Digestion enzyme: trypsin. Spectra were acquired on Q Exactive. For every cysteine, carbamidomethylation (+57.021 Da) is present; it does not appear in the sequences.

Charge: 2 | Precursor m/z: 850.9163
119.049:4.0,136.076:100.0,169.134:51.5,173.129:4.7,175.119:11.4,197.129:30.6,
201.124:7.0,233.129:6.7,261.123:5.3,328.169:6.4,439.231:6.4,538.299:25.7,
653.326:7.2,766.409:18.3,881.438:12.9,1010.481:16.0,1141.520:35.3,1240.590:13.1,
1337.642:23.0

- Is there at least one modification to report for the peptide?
  Nope.

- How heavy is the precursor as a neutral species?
  The calculation (m/z − 1.00728) × 2 returns 1699.818 Da.

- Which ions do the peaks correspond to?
  y1+ at 175.119 | y3+ at 439.231 | y4+ at 538.299 | y5+ at 653.326 | y6+ at 766.409 | y7+ at 881.438 | y8+ at 1010.481 | y9+ at 1141.520 | y10+ at 1240.590 | y11+ at 1337.642 | b2+ at 201.124 | a2+ at 173.129 | PV-CO internal at 169.134 | PV internal at 197.129 | YP-CO internal at 233.129 | YP internal at 261.123 | PVM internal at 328.169 | Y immonium at 136.076

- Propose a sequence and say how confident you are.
  #1 LSYPVMEDLDVYTR | 99%

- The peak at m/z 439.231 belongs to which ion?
  The ion observed at m/z 439.231 is y3+. It represents the last 3 residues (YTR), charge 1+.